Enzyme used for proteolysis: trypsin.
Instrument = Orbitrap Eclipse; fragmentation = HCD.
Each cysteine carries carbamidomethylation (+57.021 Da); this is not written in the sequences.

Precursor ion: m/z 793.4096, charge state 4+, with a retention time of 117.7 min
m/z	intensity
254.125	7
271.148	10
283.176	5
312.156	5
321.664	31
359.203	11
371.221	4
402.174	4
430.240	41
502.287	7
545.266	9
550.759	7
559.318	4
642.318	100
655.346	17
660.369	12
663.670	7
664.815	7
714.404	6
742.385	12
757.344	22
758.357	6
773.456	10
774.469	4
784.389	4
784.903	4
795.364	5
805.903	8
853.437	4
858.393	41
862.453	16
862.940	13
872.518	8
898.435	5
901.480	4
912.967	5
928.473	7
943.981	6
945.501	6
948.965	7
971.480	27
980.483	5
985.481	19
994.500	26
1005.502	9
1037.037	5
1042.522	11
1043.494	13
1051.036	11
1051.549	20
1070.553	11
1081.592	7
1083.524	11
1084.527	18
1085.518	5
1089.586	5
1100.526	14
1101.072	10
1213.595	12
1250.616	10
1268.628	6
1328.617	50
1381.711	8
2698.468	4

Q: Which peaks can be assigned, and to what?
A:
y3 +PSR: 359.203
y4 +A: 430.240
y5 +D: 545.266
y6 +P: 642.318
y6++: 321.664
y7 +D: 757.344
y8 +T: 858.393
y9 +L: 971.480
y10 +V: 1070.553
b2 +NR: 271.148
b6: 655.346
b7 +S: 742.385
b8 +W: 928.473
b9 +D: 1043.494
b10 +G: 1100.526
b10++: 550.759
b11 +L: 1213.595
b12 +D: 1328.617
b12++: 664.815
b15++ +PGK: 805.903
b16++ +L: 862.453
b17++ +Y: 943.981
b18++ +T: 994.500
b19++ +L: 1051.036
b2-NH3: 254.125
b16-H2O++: 853.437
b18-H2O++: 985.481
b19-NH3++: 1042.522
internal PGK: 283.176
internal PGKLYT: 660.369

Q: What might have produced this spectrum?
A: NRPSSISWDGLDPGKLYTLVLTDPDAPSR
Confidence: 99%
Next best: -

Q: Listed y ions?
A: y3, y4, y5, y6, y7, y8, y9 and y10.

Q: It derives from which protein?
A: Phosphatidylethanolamine-binding protein 1 (Pebp1, A0A8C2MPJ6), residues 48 to 76; the same sequence is also encoded elsewhere (other genes: 1).

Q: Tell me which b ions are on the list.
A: b2, b6, b7, b8, b9, b10, b11, b12, b15, b16, b17, b18 and b19.